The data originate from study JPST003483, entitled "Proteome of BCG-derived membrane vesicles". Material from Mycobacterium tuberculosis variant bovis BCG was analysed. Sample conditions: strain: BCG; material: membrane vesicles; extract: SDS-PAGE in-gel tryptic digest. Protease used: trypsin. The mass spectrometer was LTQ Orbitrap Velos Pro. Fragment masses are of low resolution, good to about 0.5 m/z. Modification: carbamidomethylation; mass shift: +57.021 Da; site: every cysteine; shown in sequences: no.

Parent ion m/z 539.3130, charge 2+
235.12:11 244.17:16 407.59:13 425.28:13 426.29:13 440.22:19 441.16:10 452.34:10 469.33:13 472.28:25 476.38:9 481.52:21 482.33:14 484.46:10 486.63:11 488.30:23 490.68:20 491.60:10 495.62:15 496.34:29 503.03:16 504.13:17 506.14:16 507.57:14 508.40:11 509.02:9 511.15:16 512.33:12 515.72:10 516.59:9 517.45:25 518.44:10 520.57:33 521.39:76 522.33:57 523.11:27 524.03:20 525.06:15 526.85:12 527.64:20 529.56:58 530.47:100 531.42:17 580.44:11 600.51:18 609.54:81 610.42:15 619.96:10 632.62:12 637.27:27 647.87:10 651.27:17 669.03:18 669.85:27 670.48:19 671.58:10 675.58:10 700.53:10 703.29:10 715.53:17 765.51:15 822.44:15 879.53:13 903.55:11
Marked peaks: 425.28 = y3 +HLR | 496.34 = y4 +A | 609.54 = y5 +I | 765.51 = y7 +GV | 879.53 = y8 +N | 469.33 = b5 | 903.55 = b9 | 530.47 = prec-H2O++ | 610.42 = y5 M+1
Likeliest peptide: PTNGVIAHLR 99%
Modified residues: none; Formula: C47H80N16O13; Error: +2.2 ppm; Bond coverage: 6 of 9; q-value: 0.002; From protein: Type 1 encapsulin shell protein (enc, I6WZG6); Location: 61-70; Organism: Mycobacterium tuberculosis; Observed mass: 1076.611 Da; Specificity: one end was not made by the enzyme; Order taken from the database: P1-T2, G4-V5, H8-L9